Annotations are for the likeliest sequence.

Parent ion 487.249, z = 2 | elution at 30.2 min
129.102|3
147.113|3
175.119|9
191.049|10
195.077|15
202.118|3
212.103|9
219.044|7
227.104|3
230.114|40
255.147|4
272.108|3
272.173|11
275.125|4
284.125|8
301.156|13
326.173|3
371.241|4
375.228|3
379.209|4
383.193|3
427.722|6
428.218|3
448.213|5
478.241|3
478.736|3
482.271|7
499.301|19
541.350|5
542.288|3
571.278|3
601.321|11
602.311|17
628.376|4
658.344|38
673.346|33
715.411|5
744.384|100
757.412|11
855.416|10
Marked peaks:
ion	m/z
y1	175.119
a2	202.118
b2-H2O	212.103
b2	230.114
internal ACP	272.108
b3-NH3	284.125
precursor-H2O(2+)	478.241
precursor-NH3(2+)	478.736
y4-NH3	482.271
y4	499.301
y5	602.311
y6	673.346
y7	744.384
y8-NH3	855.416
Plausible peptides:
#1 TQAACPNIR	0.99
Chemical formula: C39H68N14O13S; Calculated mass: 972.4811 Da; Intensity explained: 59%; Cleavages seen: 5 of 8; Species: Homo sapiens

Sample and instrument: Source species: Homo sapiens. Proteolytic enzyme: trypsin. These are HCD spectra acquired on Orbitrap Eclipse.